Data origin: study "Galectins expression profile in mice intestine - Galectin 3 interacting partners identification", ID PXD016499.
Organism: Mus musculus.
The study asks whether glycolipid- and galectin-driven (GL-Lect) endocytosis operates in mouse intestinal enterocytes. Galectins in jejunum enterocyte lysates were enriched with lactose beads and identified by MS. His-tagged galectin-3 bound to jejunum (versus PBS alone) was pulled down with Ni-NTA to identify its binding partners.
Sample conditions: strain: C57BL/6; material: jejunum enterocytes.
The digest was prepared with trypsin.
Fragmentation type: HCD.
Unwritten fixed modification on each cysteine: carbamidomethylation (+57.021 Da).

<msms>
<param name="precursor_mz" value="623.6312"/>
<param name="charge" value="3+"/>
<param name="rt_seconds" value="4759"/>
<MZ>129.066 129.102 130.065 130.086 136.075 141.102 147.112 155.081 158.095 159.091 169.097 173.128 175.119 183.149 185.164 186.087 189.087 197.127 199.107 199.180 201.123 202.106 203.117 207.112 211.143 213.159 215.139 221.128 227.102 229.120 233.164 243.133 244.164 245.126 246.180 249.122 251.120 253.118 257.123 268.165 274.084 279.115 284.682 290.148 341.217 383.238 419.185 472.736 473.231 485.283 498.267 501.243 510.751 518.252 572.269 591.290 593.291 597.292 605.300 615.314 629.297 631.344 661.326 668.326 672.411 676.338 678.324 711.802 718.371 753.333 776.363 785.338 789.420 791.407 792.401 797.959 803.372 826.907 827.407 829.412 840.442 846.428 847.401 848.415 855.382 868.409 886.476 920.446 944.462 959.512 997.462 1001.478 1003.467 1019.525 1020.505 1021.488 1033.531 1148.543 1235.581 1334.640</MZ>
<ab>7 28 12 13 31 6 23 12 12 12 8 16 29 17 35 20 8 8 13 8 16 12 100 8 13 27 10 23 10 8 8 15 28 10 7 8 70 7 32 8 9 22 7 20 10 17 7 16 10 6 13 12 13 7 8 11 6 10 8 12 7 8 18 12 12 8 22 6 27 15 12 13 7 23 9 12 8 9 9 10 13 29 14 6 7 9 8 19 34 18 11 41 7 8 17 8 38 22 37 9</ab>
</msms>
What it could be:
  FMAGQVSFGPWYDHVK (99%)
Formula: C89H121N21O22S; Mass error: +0.1 ppm; Cleavages seen: 12 of 15; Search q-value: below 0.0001; Taxon: Mus musculus
Explained peaks: {"147.11": "y1+", "246.18": "y2+", "383.24": "y3+", "498.27": "y4+", "661.33": "y5+", "847.40": "y6+", "944.46": "y7+", "472.74": "y7++", "1001.48": "y8+", "501.24": "y8++", "1148.54": "y9+", "1235.58": "y10+", "1334.64": "y11+", "279.12": "b2+", "868.41": "b8+", "129.10": "y1-H2O+", "130.09": "y1-NH3+", "251.12": "a2+", "257.12": "internal AGQ", "136.08": "immonium Y", "159.09": "immonium W"}